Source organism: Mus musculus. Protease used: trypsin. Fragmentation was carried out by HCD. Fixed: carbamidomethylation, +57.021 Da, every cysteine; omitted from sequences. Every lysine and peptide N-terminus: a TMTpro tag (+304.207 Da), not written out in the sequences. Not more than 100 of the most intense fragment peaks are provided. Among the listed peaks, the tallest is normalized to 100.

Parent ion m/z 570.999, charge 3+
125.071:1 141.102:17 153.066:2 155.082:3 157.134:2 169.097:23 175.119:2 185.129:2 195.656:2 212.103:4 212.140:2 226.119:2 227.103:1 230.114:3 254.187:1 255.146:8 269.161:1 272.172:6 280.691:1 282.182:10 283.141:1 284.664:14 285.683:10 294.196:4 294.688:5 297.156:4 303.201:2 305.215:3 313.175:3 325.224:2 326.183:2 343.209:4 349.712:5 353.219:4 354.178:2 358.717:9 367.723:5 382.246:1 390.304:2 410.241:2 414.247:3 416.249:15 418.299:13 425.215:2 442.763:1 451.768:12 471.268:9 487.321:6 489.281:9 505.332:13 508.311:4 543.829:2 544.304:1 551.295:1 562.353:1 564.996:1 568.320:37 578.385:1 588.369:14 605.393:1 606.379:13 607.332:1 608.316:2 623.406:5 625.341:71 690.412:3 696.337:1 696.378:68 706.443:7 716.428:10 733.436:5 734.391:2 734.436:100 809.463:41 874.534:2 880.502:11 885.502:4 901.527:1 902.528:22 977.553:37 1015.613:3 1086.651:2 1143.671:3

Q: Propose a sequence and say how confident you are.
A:
- LSTQPALAGPGAAPR, 0.99

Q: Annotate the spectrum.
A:
mz,ion
175.119,y1
272.172,y2
343.209,y3
414.247,y4
471.268,y5
568.320,y6
284.664,y6(2+)
625.341,y7
313.175,y7(2+)
696.378,y8
809.463,y9
880.502,y10
977.553,y11
489.281,y11(2+)
418.299,b1
505.332,b2
606.379,b3
734.436,b4
902.528,b6
1015.613,b7
1086.651,b8
1143.671,b9
255.146,y2-17
326.183,y3-17
551.295,y6-17
608.316,y7-17
487.321,b2-18
588.369,b3-18
716.428,b4-18
885.502,b6-17
390.304,a1
578.385,a3
706.443,a4
874.534,a6
564.996,parent-18(3+)
141.102,int PA-28
155.082,int GP
157.134,int AL-28
169.097,int PA
185.129,int AL
212.103,int GPG
226.119,int QP
230.114,int TQ
282.182,int PAL
283.141,int AGPG
297.156,int QPA
353.219,int PALA
410.241,int QPAL
305.215,cleaved tag

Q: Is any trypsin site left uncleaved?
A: No.

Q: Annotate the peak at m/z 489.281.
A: At m/z 489.281 the ion is y11(2+), which denotes the last 11 residues (PALAGPGAAPR), charge 2+.

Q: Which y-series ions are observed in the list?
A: y1, y2, y3, y4, y5, y6, y7, y8, y9, y10 and y11.

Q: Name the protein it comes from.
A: Ubiquitin carboxyl-terminal hydrolase 8 (Usp8, Q80U87), residues 374 to 388.